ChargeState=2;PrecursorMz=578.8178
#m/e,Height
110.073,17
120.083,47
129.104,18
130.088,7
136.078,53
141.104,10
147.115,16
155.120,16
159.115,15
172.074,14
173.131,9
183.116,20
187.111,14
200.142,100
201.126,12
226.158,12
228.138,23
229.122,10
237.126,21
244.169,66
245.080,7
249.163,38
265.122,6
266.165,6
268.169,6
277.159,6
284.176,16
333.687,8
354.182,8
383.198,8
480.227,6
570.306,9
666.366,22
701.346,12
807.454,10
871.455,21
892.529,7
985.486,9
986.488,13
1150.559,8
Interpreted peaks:
y1	147.12
y4	570.31
y5	701.35
y7	871.46
b2	187.11
y1-H2O	129.10
y1-NH3	130.09
y7-CH4SO	807.45
b3-H2O	268.17
a2	159.12
imm Y	136.08
Candidates, best first:
* VSVGIMYM(ox)IK, 0.95
Mods: oxidation on M8
Chemical formula: C52H89N11O14S2
Calculated monoisotopic mass: 1155.6032 Da
Precursor mass error: +15.4 ppm
Intensity explained: 25%
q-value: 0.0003
Protein: DNA-directed RNA polymerase subunit beta (rpoB, A0A1D2JV75)
Taxon: Brochothrix thermosphacta
Order not fixed by the main ion series: V1-S2, G4-I5, Y7-I9

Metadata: Recorded for this sample: material: bacterial cells; medium: meat simulation medium; time: exponential growth phase. The protease here was trypsin. Precursors were fragmented using HCD; instrument: Q Exactive HF-X.